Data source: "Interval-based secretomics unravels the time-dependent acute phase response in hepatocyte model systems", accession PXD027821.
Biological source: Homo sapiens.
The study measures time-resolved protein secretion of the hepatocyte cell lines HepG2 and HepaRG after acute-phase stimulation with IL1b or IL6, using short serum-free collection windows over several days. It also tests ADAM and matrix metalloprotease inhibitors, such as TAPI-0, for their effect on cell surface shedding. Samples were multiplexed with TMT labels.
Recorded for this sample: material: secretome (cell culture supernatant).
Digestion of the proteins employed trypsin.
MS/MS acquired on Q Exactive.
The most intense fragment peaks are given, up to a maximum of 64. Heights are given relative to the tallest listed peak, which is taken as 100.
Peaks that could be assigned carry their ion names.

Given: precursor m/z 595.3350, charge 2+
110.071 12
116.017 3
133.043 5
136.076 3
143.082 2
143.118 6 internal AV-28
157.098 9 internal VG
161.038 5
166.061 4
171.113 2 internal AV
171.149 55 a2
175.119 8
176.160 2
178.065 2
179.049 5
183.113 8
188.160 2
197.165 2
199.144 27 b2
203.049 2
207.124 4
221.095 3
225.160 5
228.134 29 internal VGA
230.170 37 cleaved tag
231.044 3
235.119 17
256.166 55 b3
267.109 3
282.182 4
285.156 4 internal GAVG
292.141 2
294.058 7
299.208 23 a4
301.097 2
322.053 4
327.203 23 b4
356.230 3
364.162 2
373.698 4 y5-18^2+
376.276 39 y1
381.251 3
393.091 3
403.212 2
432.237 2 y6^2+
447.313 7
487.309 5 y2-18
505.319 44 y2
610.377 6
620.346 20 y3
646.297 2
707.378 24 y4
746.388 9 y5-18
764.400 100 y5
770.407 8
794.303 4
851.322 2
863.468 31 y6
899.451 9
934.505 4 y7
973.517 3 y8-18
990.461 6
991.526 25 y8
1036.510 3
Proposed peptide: VVGAVGSDEK[TMT6plex]
Match probability: 99%
Competing matches: n/a
Chemical formula: C48[13C]4H89N12[15N]O18
Mass error: +0.1 ppm
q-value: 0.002
Source protein: Prostaglandin reductase 1 (PTGR1, Q14914)